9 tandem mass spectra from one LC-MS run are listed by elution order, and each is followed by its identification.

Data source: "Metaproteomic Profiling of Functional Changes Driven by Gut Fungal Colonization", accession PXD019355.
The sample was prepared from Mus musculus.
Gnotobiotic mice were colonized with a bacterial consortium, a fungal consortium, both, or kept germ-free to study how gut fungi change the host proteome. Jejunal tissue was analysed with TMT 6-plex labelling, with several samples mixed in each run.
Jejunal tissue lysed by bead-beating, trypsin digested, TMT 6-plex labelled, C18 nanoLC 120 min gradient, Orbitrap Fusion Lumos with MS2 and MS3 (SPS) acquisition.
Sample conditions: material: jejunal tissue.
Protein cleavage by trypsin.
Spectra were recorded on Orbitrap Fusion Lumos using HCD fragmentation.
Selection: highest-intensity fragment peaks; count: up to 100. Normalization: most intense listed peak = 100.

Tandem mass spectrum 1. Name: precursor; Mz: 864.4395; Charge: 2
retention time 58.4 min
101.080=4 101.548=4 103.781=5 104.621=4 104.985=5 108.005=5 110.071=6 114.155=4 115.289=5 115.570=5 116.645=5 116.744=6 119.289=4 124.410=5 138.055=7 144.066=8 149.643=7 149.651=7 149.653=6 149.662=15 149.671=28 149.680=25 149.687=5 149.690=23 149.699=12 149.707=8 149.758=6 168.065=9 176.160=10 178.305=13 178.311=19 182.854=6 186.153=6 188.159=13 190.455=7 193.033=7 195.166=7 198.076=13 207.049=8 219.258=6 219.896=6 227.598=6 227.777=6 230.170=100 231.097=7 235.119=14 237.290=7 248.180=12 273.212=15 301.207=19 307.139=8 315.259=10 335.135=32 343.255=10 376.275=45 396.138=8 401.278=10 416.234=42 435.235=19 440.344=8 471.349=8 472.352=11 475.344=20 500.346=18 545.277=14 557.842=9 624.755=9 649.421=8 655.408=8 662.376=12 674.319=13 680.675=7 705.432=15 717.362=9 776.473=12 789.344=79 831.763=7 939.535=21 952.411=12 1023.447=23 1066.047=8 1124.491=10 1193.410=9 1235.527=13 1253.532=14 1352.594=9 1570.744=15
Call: [+229.1629]-ADEEDYATEVK[+229.1629] [confident, 99%]
PTMs: a TMT 6/10/11-plex tag on the N-terminus and a TMT 6/10/11-plex tag on K11
Calculated monoisotopic mass: 1726.8667 Da
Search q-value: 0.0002
From protein: Protein disulfide-isomerase A4 (Pdia4, P08003)
Measured neutral mass: 1726.864 Da
Order not shown by the fragments: none
Assignments:
230.170  tag ion
273.212  a1
301.207  b1
376.275  y1
416.234  b2
475.344  y2
545.277  b3
674.319  b4
705.432  y4
776.473  y5
789.344  b5
939.535  y6
952.411  b6
1023.447  b7
1124.491  b8
1235.527  b9-H2O
1253.532  b9
1352.594  b10

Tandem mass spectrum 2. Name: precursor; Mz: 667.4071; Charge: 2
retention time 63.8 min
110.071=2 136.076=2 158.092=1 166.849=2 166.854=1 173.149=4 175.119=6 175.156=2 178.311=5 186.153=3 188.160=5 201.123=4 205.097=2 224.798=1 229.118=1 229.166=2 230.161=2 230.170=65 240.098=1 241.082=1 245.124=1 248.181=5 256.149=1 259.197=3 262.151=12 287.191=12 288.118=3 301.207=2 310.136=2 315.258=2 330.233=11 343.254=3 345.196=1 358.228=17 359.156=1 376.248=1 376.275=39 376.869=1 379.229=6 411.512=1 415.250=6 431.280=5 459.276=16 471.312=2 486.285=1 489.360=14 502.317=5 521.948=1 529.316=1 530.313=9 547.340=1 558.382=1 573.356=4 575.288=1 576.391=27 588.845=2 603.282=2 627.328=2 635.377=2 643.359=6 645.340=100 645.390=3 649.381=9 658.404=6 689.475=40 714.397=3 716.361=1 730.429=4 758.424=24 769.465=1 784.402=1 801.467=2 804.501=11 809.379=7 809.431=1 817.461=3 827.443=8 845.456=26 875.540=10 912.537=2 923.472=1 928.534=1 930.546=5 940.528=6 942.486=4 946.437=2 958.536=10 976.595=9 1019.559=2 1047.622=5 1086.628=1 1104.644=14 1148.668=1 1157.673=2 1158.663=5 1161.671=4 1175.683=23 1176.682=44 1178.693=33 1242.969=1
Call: [+229.1629]-GATADISLK[+229.1629] [confident, 99%]
PTMs: a TMT 6/10/11-plex tag on the N-terminus and a TMT 6/10/11-plex tag on K9
Calculated monoisotopic mass: 1332.8019 Da
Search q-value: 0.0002
From protein: Sucrase-isomaltase, intestinal (Mgam, A0A571BF69)
Measured neutral mass: 1332.800 Da
Order not shown by the fragments: none
Assignments:
201.123  internal IS
229.118  internal DI
230.170  tag ion
259.197  a1
287.191  b1
288.118  internal TAD
330.233  a2
358.228  b2
359.156  internal ATAD
376.275  y1
431.280  a3
459.276  b3
489.360  y2
502.317  a4
530.313  b4
558.382  y3-H2O
576.391  y3
627.328  b5-H2O
645.340  b5
658.404  precursor-H2O^2
689.475  y4
730.429  a6
758.424  b6
804.501  y5
817.461  a7
827.443  b7-H2O
845.456  b7
875.540  y6
930.546  a8
940.528  b8-H2O
958.536  b8
976.595  y7
1047.622  y8

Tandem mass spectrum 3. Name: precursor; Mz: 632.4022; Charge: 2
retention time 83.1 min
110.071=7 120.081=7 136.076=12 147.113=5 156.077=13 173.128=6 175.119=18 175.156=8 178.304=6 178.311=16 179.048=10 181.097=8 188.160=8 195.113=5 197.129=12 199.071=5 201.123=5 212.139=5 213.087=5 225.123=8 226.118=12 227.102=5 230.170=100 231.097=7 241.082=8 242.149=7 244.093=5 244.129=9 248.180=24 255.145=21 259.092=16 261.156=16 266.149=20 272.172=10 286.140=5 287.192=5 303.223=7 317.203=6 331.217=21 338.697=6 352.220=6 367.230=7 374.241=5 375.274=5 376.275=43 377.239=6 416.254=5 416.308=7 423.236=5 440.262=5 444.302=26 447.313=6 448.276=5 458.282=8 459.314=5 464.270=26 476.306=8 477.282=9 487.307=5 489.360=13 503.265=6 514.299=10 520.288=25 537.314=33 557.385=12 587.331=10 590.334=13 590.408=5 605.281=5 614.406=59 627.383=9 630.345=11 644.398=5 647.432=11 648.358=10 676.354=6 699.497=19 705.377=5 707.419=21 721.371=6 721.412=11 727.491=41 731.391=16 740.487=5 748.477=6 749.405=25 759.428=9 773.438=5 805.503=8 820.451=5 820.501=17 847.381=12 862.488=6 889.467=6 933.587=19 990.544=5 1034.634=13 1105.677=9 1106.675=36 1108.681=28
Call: [+229.1629]-TLIGIPPAPR [confident, 99%]
PTMs: a TMT 6/10/11-plex tag on the N-terminus
Calculated monoisotopic mass: 1262.7913 Da
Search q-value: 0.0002
From protein: Stress-70 protein, mitochondrial (Hspa9, P38647)
Measured neutral mass: 1262.790 Da
Order not shown by the fragments: P7-A8
Assignments:
175.119  y1
230.170  tag ion
255.145  y2-NH3
266.149  internal PPA
272.172  y2
303.223  a1
331.217  b1
416.308  a2
423.236  y4-NH3
440.262  y4
444.302  b2
520.288  y5-NH3
537.314  y5
557.385  b3
614.406  b4
699.497  a5
707.419  y7
727.491  b5
820.501  y8
933.587  y9

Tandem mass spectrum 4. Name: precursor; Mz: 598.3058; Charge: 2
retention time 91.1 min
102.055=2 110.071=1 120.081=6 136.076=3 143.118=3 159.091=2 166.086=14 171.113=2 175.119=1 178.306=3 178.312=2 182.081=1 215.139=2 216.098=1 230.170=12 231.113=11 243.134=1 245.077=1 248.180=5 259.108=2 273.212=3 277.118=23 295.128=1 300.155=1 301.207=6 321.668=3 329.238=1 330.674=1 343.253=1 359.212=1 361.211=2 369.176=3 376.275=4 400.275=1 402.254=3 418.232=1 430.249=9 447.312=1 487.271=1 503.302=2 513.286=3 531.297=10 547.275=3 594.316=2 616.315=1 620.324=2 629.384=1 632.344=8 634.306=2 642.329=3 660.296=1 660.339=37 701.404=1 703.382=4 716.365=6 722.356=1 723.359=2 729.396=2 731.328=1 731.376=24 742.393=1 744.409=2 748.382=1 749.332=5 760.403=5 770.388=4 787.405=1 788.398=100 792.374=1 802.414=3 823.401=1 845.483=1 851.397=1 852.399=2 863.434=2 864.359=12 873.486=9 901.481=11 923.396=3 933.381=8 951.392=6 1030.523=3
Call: [+229.1629]-AETEAGLEF [confident, 99%]
PTMs: a TMT 6/10/11-plex tag on the N-terminus
Calculated monoisotopic mass: 1194.5971 Da
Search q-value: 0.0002
From protein: Microsomal triglyceride transfer protein large subunit (Mttp, O08601)
Measured neutral mass: 1194.597 Da
Order not shown by the fragments: none
Assignments:
102.055  imm(E)
120.081  imm(F)
143.118  internal GL-CO
166.086  y1
171.113  internal GL
215.139  internal LE-CO
230.170  tag ion
243.134  internal LE
273.212  a1
277.118  y2-H2O
295.128  y2
300.155  internal GLE
301.207  b1
402.254  a2
430.249  b2
503.302  a3
513.286  b3-H2O
531.297  b3
632.344  a4
642.329  b4-H2O
660.339  b4
703.382  a5
731.376  b5
760.403  a6
770.388  b6-H2O
788.398  b6
873.486  a7
901.481  b7
1030.523  b8

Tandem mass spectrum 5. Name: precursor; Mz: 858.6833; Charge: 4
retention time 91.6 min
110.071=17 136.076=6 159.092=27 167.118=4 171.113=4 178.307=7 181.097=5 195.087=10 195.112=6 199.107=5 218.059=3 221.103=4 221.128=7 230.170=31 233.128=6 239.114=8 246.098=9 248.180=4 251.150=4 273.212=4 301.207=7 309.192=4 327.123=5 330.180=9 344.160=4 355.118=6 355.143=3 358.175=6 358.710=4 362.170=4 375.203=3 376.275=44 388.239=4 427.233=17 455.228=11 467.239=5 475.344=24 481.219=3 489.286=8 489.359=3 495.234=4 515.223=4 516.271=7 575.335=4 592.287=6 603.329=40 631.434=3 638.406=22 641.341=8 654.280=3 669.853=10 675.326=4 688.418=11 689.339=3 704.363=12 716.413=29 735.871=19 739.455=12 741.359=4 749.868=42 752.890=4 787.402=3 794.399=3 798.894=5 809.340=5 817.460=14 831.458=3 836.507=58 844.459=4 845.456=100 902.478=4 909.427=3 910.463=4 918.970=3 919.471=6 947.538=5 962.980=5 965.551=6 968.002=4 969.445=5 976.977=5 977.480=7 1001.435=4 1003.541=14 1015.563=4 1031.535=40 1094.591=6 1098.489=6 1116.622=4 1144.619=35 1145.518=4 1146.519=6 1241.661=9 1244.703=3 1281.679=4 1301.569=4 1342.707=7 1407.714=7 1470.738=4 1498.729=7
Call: [+229.1629]-ASTNLEWLHGC[+57.0215]PPPYHTFEEPTYVK[+229.1629] [confident, 99%]
PTMs: a TMT 6/10/11-plex tag on the N-terminus, carbamidomethylation on C11 and a TMT 6/10/11-plex tag on K25
Calculated monoisotopic mass: 3430.7062 Da
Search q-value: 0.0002
Measured neutral mass: 3430.704 Da
Order not shown by the fragments: P13-Y15
Assignments:
110.071  imm(H)
136.076  imm(Y)
159.092  imm(W)
167.118  internal PP-CO
171.113  internal PT-CO
181.097  internal PT-H2O
195.087  internal HG
195.112  internal PP
199.107  internal PT
218.059  internal GC[+57.0215]
221.103  internal HT-H2O
230.170  tag ion
239.114  internal HT
251.150  internal LH
273.212  a1
301.207  b1
344.160  internal PTY-H2O
355.118  internal HGC[+57.0215]
355.143  internal C[+57.0215]PP
358.175  internal PPY
362.170  internal PTY
376.275  y1
388.239  b2
455.228  internal PPPY
475.344  y2
489.286  b3
495.234  internal PPYH
515.223  internal HTFE
575.335  a4
592.287  internal PPPYH
603.329  b4
638.406  y3
641.341  b9^2
669.853  b10^2
688.418  a5
716.413  b5
739.455  y4
741.359  b11-NH3^2
749.868  b11^2
817.460  a6
836.507  y5
845.456  b6
910.463  y13-NH3^2
918.970  y13^2
919.471  y13^2+i
947.538  y6-H2O
965.551  y6
976.977  b15^2
977.480  b15^2+i
1003.541  a7
1031.535  b7
1094.591  y7
1116.622  a8
1144.619  b8
1241.661  y8
1281.679  b9
1342.707  y9
1470.738  a11
1498.729  b11

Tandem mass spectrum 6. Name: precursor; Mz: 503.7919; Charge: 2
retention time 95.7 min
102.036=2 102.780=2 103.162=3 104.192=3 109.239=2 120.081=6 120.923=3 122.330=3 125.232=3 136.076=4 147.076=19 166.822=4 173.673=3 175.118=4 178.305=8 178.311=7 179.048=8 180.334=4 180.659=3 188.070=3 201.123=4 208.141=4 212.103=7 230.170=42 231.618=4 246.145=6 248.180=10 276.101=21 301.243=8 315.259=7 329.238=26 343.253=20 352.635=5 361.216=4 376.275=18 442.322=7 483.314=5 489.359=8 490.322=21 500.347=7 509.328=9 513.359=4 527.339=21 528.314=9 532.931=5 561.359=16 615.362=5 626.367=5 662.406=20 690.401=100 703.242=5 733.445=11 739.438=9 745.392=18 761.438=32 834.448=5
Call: [+229.1629]-LFAEAVQ [fairly confident, 95%]
PTMs: a TMT 6/10/11-plex tag on the N-terminus
Calculated monoisotopic mass: 1005.5698 Da
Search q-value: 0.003
From protein: Carbamoyl-phosphate synthase [ammonia], mitochondrial (Cps1, Q8C196)
Measured neutral mass: 1005.569 Da
Order not shown by the fragments: none
Assignments:
120.081  imm(F)
147.076  y1
230.170  tag ion
246.145  y2
315.259  a1
343.253  b1
490.322  b2
561.359  b3
662.406  a4
690.401  b4
733.445  a5
761.438  b5

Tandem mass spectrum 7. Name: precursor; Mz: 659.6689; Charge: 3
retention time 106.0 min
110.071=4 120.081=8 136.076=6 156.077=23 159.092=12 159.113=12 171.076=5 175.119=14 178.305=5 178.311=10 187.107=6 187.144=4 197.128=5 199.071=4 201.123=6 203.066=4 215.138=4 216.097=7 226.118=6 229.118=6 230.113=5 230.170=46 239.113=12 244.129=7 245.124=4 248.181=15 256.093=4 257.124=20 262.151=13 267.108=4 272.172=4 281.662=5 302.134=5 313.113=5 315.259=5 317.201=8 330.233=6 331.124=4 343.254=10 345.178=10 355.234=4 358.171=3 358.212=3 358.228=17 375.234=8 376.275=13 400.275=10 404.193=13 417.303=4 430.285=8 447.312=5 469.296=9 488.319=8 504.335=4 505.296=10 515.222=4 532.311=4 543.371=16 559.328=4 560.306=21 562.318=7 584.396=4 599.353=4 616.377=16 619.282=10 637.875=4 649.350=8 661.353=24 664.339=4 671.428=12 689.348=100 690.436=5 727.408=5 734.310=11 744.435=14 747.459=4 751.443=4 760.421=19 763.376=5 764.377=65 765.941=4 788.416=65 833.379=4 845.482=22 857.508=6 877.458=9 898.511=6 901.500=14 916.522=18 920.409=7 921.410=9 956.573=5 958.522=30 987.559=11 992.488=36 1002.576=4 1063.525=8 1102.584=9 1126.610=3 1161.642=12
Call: [+229.1629]-LGC[+57.0215]EVLGVSVDSQFTH [confident, 99%]
PTMs: a TMT 6/10/11-plex tag on the N-terminus and carbamidomethylation on C3
Calculated monoisotopic mass: 1975.9876 Da
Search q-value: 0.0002
From protein: Peroxiredoxin-2 (Prdx2, Q61171)
Measured neutral mass: 1975.985 Da
Order not shown by the fragments: S12-Q13
Assignments:
110.071  imm(H)
120.081  imm(F)
156.077  y1
226.118  internal GVS-H2O
230.170  tag ion
239.113  y2-H2O
244.129  internal GVS
257.124  y2
302.134  internal SVD
313.113  internal DSQ-H2O
315.259  a1
331.124  internal DSQ
343.254  b1
400.275  b2
404.193  y3
515.222  y4-NH3
532.311  a3
560.306  b3
619.282  y5
661.353  a4
689.348  b4
734.310  y6
760.421  a5
788.416  b5
833.379  y7
901.500  b6
920.409  y8
958.522  b7
1126.610  b9-H2O

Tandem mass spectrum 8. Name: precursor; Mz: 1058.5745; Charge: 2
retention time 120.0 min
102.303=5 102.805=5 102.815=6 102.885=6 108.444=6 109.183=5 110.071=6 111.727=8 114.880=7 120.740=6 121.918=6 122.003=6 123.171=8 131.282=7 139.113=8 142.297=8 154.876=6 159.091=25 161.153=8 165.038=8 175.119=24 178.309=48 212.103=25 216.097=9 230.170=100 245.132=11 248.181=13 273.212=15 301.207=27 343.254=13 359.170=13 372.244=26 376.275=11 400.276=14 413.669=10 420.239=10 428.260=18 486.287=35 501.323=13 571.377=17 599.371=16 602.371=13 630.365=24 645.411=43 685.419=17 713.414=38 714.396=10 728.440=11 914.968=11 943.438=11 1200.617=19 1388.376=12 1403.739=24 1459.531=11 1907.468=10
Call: [+229.1629]-AAGGLNPNFEVGDIMLIR [fairly confident, 90%]
PTMs: a TMT 6/10/11-plex tag on the N-terminus
Calculated monoisotopic mass: 2115.1349 Da
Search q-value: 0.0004
Measured neutral mass: 2115.134 Da
Order not shown by the fragments: P7-E10, V11-D13, I14-I17
Assignments:
175.119  y1
230.170  tag ion
273.212  a1
301.207  b1
359.170  internal PNF
372.244  b2
486.287  b4
571.377  a5
599.371  b5
645.411  y5
685.419  a6
713.414  b6
1200.617  b10
1403.739  y12

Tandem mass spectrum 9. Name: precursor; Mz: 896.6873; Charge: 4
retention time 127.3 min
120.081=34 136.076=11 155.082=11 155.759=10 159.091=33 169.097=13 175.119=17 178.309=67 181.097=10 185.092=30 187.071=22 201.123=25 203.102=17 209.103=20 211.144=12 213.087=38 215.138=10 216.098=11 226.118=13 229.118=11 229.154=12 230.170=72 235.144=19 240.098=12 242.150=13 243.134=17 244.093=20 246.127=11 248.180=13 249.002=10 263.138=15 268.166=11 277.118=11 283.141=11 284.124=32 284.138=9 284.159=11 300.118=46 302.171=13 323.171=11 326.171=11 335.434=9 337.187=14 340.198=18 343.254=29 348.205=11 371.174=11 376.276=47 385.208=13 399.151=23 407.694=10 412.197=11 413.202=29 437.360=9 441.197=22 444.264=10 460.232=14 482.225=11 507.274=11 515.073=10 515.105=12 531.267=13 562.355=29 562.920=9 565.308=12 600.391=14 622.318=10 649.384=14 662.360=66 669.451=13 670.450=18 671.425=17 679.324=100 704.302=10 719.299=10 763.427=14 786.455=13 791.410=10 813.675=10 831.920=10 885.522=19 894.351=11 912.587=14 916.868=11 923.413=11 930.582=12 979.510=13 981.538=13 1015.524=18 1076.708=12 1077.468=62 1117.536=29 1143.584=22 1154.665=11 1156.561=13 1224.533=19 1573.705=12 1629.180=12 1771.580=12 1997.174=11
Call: [+229.1629]-YNGDPADDFLTPDLDQAPDALEFANSWK[+229.1629] [fairly confident, 90%]
PTMs: a TMT 6/10/11-plex tag on the N-terminus and a TMT 6/10/11-plex tag on K28
Calculated monoisotopic mass: 3582.7197 Da
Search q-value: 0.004
From protein: Mucin-2 (Fcgbp, E9Q9C6)
Measured neutral mass: 3582.720 Da
Order not shown by the fragments: Y1-N2, G3-D4, P5-D8, L10-E22, F23-A24
Assignments:
120.081  imm(F)
136.076  imm(Y)
159.091  imm(W)
230.170  tag ion
284.124  internal DPA
326.171  internal PDL
376.276  y1
399.151  internal DPAD
441.197  internal PDLD
507.274  b2
562.355  y2
649.384  y3
679.324  b4
763.427  y4
981.538  y6
1077.468  b8
1224.533  b9